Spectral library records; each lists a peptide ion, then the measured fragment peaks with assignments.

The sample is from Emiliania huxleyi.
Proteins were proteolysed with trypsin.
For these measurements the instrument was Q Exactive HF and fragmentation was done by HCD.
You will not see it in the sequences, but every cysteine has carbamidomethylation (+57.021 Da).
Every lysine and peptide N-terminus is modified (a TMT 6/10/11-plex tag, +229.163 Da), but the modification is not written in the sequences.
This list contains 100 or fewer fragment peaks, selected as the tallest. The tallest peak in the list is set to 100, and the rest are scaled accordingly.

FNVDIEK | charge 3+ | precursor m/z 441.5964
(102.055,3.2%) = E immonium, (110.072,1.2%), (115.087,1.0%),
(116.071,2.0%), (119.049,2.8%), (120.081,21.5%) = F immonium,
(136.076,22.7%), (140.143,1.9%), (141.102,5.9%),
(155.082,2.3%), (155.118,2.2%), (157.097,2.0%),
(157.126,3.2%), (158.093,5.9%), (159.092,4.5%),
(166.086,5.9%), (169.097,3.2%), (173.150,6.1%),
(175.119,12.0%), (175.156,1.9%), (176.160,3.0%),
(183.113,3.9%), (186.153,6.2%), (188.160,6.8%),
(190.098,2.0%), (191.118,1.2%), (201.124,12.6%),
(211.108,6.8%), (215.139,3.7%), (229.119,7.0%),
(229.167,4.9%), (230.170,100.0%) = whole tag, (243.134,1.1%),
(244.150,2.2%), (244.158,4.5%) = y2-H2O++, (246.165,11.1%),
(247.178,2.2%), (248.181,77.1%), (265.155,3.0%),
(273.168,10.6%), (273.213,2.1%), (300.192,1.1%),
(301.208,2.8%), (301.244,3.1%), (305.161,2.4%),
(313.244,1.1%), (315.259,10.6%), (317.202,2.6%),
(328.187,5.9%) = int(VDI), (329.239,9.1%), (331.255,3.1%),
(342.203,3.3%), (343.254,20.1%), (344.213,2.9%),
(349.244,7.0%) = a1, (359.249,3.7%) = y1-NH3, (372.245,2.8%),
(375.273,3.0%), (376.276,85.3%) = y1, (377.239,24.1%) = b1,
(386.260,1.2%), (389.271,1.2%), (394.265,2.3%),
(396.250,1.1%), (414.328,1.0%), (446.260,2.4%),
(447.313,1.0%), (456.339,6.3%), (457.298,3.6%),
(463.287,11.5%) = a2, (487.308,9.8%) = y2-H2O, (490.278,3.5%),
(490.323,6.7%), (491.282,61.3%) = b2, (491.303,14.5%),
(492.266,1.7%), (504.281,1.9%), (504.315,1.8%),
(505.319,42.5%) = y2, (513.360,13.5%), (532.276,6.6%),
(561.360,9.3%), (562.355,10.3%) = a3, (590.350,12.1%) = b3,
(618.403,10.0%) = y3, (647.394,1.8%), (676.422,2.8%),
(705.377,24.7%) = b4, (725.413,1.0%), (727.424,1.2%),
(733.444,2.7%)
P(correct): 0.98

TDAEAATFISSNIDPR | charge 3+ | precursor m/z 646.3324
(102.055,3.1%) = E immonium, (103.055,4.0%), (110.072,2.6%),
(112.087,2.8%) = R-NH3 immonium, (115.087,4.0%), (116.071,2.9%),
(120.081,57.4%) = F immonium, (136.076,10.0%), (140.082,3.3%),
(155.082,8.3%), (157.109,3.1%) = y1-H2O, (158.093,7.0%) = y1-NH3,
(159.092,2.9%), (167.082,5.6%), (171.113,3.8%),
(172.108,2.0%), (173.092,3.4%), (173.129,2.2%),
(173.150,4.3%), (175.119,37.4%) = y1, (176.160,3.6%),
(181.097,5.7%), (183.113,2.2%), (183.149,2.2%),
(184.108,2.2%), (186.153,5.0%), (188.160,3.9%),
(195.077,1.8%), (195.113,2.6%), (199.108,2.0%),
(201.087,7.5%), (201.123,3.0%), (203.118,2.0%),
(212.103,8.6%), (213.123,1.7%), (221.129,6.2%),
(226.119,8.3%), (229.167,1.8%), (230.170,56.3%) = whole tag,
(233.165,3.4%), (247.197,2.8%), (248.181,8.4%),
(249.123,1.8%), (254.161,5.0%) = y2-H2O, (255.145,6.0%) = y2-NH3,
(272.172,100.0%) = y2, (273.212,6.1%), (274.155,3.3%),
(280.166,1.7%), (287.192,2.1%), (298.140,4.8%),
(301.207,10.4%), (312.167,2.4%), (315.260,2.9%),
(317.202,1.9%), (323.666,1.8%), (326.135,6.8%),
(329.193,3.3%), (329.239,2.1%), (331.217,2.2%) = b1,
(343.255,4.1%), (359.185,3.5%), (372.244,4.4%),
(376.276,25.9%), (397.172,2.9%), (414.292,5.5%),
(430.241,1.7%), (436.222,4.9%), (440.259,2.0%),
(441.266,2.6%), (445.228,1.9%), (446.245,11.4%) = b2,
(459.276,8.8%), (473.292,2.4%), (473.329,1.8%),
(475.345,2.0%), (490.319,7.3%), (495.759,6.4%),
(499.344,2.1%), (517.282,8.4%) = b3, (523.345,1.7%),
(527.340,2.6%), (527.376,1.7%), (540.273,1.8%),
(543.326,2.6%), (544.366,2.7%), (572.361,5.5%),
(594.382,5.2%), (603.403,4.2%), (618.330,3.9%),
(642.394,2.5%), (686.404,7.1%), (699.351,1.8%) = b5-H2O,
(699.424,2.8%), (717.362,13.2%) = b5, (741.461,2.0%),
(788.397,7.2%) = b6, (871.436,12.9%) = b7-H2O, (879.513,1.7%),
(889.447,3.3%) = b7
P(correct): 0.99

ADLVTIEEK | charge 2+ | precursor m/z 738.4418
(158.136,1.0%), (173.150,5.2%), (176.160,5.4%),
(186.153,6.5%), (188.160,10.0%), (229.167,3.3%),
(230.170,100.0%) = whole tag, (248.181,1.6%), (273.212,8.7%) = a1,
(301.207,10.0%) = b1, (303.545,1.5%), (313.244,1.1%),
(315.260,14.2%), (318.235,1.1%), (342.270,2.7%),
(343.254,23.5%), (344.250,3.7%), (376.276,31.7%) = y1,
(415.232,3.4%), (416.235,56.7%) = b2, (428.344,1.3%),
(456.339,11.8%), (475.345,2.9%), (487.309,1.3%) = y2-H2O,
(501.324,4.0%) = a3, (505.319,11.5%) = y2, (529.319,20.2%) = b3,
(569.422,5.8%), (589.388,9.0%), (600.392,3.2%) = a4,
(616.351,2.7%) = y3-H2O, (628.388,12.0%) = b4, (634.361,6.6%) = y3,
(685.408,3.9%), (704.414,3.5%), (711.425,6.9%) = b5-H2O,
(729.435,7.2%) = b5, (747.445,3.2%) = y4, (771.481,1.5%),
(842.520,1.1%) = b6, (848.493,7.0%) = y5, (886.507,1.5%),
(906.472,3.3%), (947.562,3.8%) = y6, (971.562,2.7%) = b7,
(1000.553,1.1%), (1060.645,3.7%) = y7, (1100.607,1.1%) = b8,
(1175.669,1.1%) = y8, (1318.747,1.5%), (1320.756,1.2%),
(1411.546,1.2%)
P(correct): 0.99

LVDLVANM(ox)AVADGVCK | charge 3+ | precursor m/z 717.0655
(102.055,3.5%), (110.072,4.0%), (120.081,7.2%),
(133.043,3.4%) = C(cam) immonium, (136.040,4.2%), (136.076,5.2%),
(141.066,4.1%), (143.118,9.5%) = int(VA-CO), (155.082,4.0%),
(159.092,7.4%), (167.082,3.5%), (171.113,6.4%) = int(VA),
(173.150,5.3%), (175.119,5.2%), (176.160,4.4%),
(181.061,10.9%), (183.150,6.5%), (186.088,13.8%) = int(AN),
(186.153,4.3%), (187.072,3.1%) = int(AD), (188.160,5.1%),
(191.085,7.5%) = int(M(ox)A-CO), (196.072,6.2%), (197.129,3.1%),
(198.088,11.4%), (199.108,8.1%), (207.076,3.3%),
(211.144,5.3%), (212.103,3.8%), (219.080,8.4%) = int(M(ox)A),
(224.103,3.3%), (226.119,5.5%), (227.103,20.6%),
(229.119,3.7%) = int(DL), (230.171,74.0%) = whole tag, (238.083,3.3%),
(244.075,4.5%), (244.093,3.6%) = int(ADG), (245.059,5.0%),
(248.181,6.0%), (252.098,4.5%), (262.086,21.0%) = int(NM(ox)),
(267.109,9.0%), (268.657,3.6%) = y2++, (269.125,12.2%),
(279.146,3.2%), (283.104,7.3%), (295.140,8.1%),
(297.156,8.1%), (314.187,3.2%), (315.112,4.2%),
(315.260,8.7%) = a1, (316.096,6.5%), (318.148,3.8%) = int(M(ox)AV),
(322.700,3.6%), (326.146,4.3%), (333.123,19.1%) = int(ANM(ox)),
(340.187,6.6%), (343.254,17.3%) = b1, (349.174,3.6%),
(354.141,10.1%), (359.139,4.4%), (376.276,56.6%) = y1,
(385.255,20.2%), (401.234,3.4%), (420.774,10.7%),
(425.178,5.4%), (433.298,7.4%), (442.323,12.5%) = b2,
(477.303,3.4%), (477.324,3.4%), (477.796,3.1%),
(486.324,4.2%), (489.360,3.3%), (514.319,8.0%),
(518.307,4.8%), (519.314,32.0%), (523.344,4.5%),
(532.322,8.7%), (536.307,81.3%) = y2, (542.308,20.3%),
(547.342,3.8%), (551.313,56.6%), (557.350,75.1%) = b3,
(590.369,4.7%), (613.388,20.0%), (635.375,7.5%) = y3,
(644.393,23.9%), (669.430,3.2%), (670.434,100.0%) = b4,
(687.389,4.7%), (692.397,29.2%) = y4, (734.440,3.9%),
(741.506,5.6%) = a5, (769.503,53.6%) = b5, (807.424,8.0%) = y5,
(823.524,4.7%), (840.540,30.6%) = b6, (878.460,14.9%) = y6,
(954.583,16.1%) = b7
P(correct): 0.99

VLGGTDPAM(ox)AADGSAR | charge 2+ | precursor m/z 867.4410
(112.087,2.0%) = R-NH3 immonium, (114.067,1.8%), (115.087,3.1%),
(116.071,2.5%), (141.102,2.1%) = int(PA-CO), (153.066,1.4%),
(157.109,1.6%) = y1-H2O, (158.093,8.6%) = y1-NH3, (169.097,2.7%) = int(PA),
(173.150,4.9%), (175.119,17.6%) = y1, (175.156,1.9%),
(176.160,4.7%), (186.153,7.2%), (188.160,7.5%),
(198.088,3.6%), (215.114,1.6%), (229.130,3.7%) = y2-NH3,
(229.167,1.8%), (229.187,1.8%), (230.170,100.0%) = whole tag,
(246.156,5.2%) = y2, (248.181,1.7%), (252.134,7.2%),
(301.244,43.1%) = a1, (316.162,1.7%) = y3-NH3, (328.255,2.9%),
(329.239,56.2%) = b1, (341.157,1.5%), (355.172,2.2%),
(360.200,1.3%), (372.199,5.0%) = y4-H2O, (373.183,5.3%) = y4-NH3,
(376.276,1.4%), (390.210,71.8%) = y4, (414.328,6.2%) = a2,
(435.251,2.8%), (442.323,18.6%) = b2, (499.344,9.1%) = b3,
(505.237,2.0%) = y5, (509.236,2.1%), (556.366,7.0%) = b4,
(576.273,1.9%) = y6, (629.418,3.8%) = a5, (645.296,1.8%),
(647.311,5.0%) = y7, (657.414,4.5%) = b5, (700.455,2.4%),
(754.426,1.2%) = b6-H2O, (772.441,30.2%) = b6, (835.439,5.8%) = p-CH4SO++,
(880.431,2.6%), (881.415,1.5%), (898.438,46.9%) = y10-CH4SO,
(940.530,3.4%) = b8, (962.434,2.0%) = y10, (1228.554,1.3%) = y14-CH4SO
P(correct): 0.99